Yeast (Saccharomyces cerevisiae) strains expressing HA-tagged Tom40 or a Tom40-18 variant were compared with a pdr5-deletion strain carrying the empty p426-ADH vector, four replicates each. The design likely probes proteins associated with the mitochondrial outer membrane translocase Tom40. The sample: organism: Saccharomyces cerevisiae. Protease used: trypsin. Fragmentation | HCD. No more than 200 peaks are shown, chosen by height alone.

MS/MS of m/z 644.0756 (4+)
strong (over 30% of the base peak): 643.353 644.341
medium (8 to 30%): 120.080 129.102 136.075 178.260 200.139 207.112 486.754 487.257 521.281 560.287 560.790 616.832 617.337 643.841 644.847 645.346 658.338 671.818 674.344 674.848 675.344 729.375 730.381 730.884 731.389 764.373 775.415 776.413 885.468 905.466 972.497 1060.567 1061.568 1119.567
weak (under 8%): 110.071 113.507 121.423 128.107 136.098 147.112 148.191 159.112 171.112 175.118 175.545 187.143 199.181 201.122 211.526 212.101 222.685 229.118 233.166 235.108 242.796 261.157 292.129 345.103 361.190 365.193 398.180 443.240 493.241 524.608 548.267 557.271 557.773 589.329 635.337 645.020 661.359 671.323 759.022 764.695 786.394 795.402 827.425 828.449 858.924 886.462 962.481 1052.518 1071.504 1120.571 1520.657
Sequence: [Acetyl]-LKDNHATYQLDLFSGVAHGFAAR
Posterior probability: 0.55
Other possibilities: anything else (prob. 0.45)
Peak assignments: 110.071 = immonium H, 120.080 = immonium F, 128.107 = a1, 136.075 = immonium Y, 171.112 = int. VA, 175.118 = y1, 201.122 = int. LD-CO, 207.112 = int. FS-CO, 229.118 = int. LD, 233.166 = int. LF-CO, 235.108 = int. FS, 261.157 = int. LF, 292.129 = int. YQ, 361.190 = b6^2, 365.193 = y7^2, 443.240 = y9^2, 486.754 = y10^2, 487.257 = y10^2 isotope, 493.241 = b8^2, 521.281 = y5, 548.267 = b9-H2O^2, 557.271 = b9^2, 557.773 = b9^2 isotope, 560.287 = y11^2, 560.790 = y11^2 isotope, 616.832 = y12^2, 617.337 = y12^2 isotope, 658.338 = y6, 671.323 = b11^2, 674.344 = y13^2, 674.848 = y13^2 isotope, 675.344 = y13^2 2nd isotope, 729.375 = y7, 730.381 = y7 isotope, 730.884 = y14^2, 731.389 = y14^2 isotope, 786.394 = y15-NH3^2, 828.449 = y8, 885.468 = y9, 962.481 = y18^2, 972.497 = y10, 1119.567 = y11, 1120.571 = y11 isotope